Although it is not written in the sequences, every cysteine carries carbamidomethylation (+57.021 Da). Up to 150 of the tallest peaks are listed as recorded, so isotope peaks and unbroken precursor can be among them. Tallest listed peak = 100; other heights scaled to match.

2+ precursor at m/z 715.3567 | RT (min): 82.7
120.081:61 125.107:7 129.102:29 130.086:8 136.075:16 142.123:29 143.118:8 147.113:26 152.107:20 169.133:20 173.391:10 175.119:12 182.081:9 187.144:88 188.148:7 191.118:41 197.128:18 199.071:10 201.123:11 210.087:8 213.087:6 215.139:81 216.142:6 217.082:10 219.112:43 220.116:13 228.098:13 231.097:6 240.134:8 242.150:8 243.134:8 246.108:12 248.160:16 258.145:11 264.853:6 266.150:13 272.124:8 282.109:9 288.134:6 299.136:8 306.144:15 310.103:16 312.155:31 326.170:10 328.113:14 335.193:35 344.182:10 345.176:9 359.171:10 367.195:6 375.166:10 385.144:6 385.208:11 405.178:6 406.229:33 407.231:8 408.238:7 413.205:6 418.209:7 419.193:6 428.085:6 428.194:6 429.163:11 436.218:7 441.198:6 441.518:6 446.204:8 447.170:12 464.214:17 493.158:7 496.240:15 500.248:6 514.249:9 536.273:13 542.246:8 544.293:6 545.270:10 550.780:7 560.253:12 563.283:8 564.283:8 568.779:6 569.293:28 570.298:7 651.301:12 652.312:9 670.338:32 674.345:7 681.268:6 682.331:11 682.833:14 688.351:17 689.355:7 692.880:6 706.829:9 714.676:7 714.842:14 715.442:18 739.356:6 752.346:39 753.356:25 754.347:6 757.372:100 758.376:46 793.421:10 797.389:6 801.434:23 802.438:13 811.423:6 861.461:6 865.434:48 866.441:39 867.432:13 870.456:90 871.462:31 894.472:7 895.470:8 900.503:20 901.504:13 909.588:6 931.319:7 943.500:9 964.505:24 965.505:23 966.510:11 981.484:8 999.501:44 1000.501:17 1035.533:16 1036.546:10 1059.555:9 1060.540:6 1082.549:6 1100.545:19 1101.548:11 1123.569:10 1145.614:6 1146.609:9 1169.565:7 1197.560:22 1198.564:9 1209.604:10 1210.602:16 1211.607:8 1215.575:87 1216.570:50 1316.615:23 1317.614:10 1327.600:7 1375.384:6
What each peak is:
y1-H2O: 129.10
y1-NH3: 130.09
imm(Y): 136.08
y1: 147.11
a2: 187.14
a2 isotope: 188.15
b2-H2O: 197.13
internal TS(+27.99)-H2O: 199.07
internal LS: 201.12
internal TE-H2O: 213.09
b2: 215.14
b2 isotope: 216.14
internal TS(+27.99): 217.08
internal TE: 231.10
internal EL: 243.13
y2: 248.16
b3-H2O: 312.16
internal TEL-H2O: 326.17
y3: 335.19
internal TEL: 344.18
y4: 406.23
y4 isotope: 407.23
b4-H2O: 413.21
internal TS(+27.99)TE: 447.17
y9++: 500.25
b5-H2O: 542.25
y10++: 550.78
b5: 560.25
y5: 569.29
y5 isotope: 570.30
y6: 670.34
y7-H2O: 739.36
y7: 757.37
y7 isotope: 758.38
y8: 870.46
y8 isotope: 871.46
y9-H2O: 981.48
y9: 999.50
y9 isotope: 1000.50
y10: 1100.55
y10 isotope: 1101.55
y11-H2O: 1197.56
y11-H2O isotope: 1198.56
y11: 1215.58
y11 isotope: 1216.57
y12: 1316.62
y12 isotope: 1317.61
Proposed peptide: LTS(+27.99)TELSTYASTK [0.90]
Mods: formylation on S3
Elemental formula: C61H100N14O25
Share of listed intensity explained: 48%
Backbone bonds with an ion: 12 of 12
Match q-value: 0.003
Observed mass: 1428.699 Da
Residues the ladder does not order: none

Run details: Sample conditions: organism: human gut microbiota; material: fecal microbes (stool). Protease: trypsin. Which instrument and fragmentation? Orbitrap Fusion and HCD.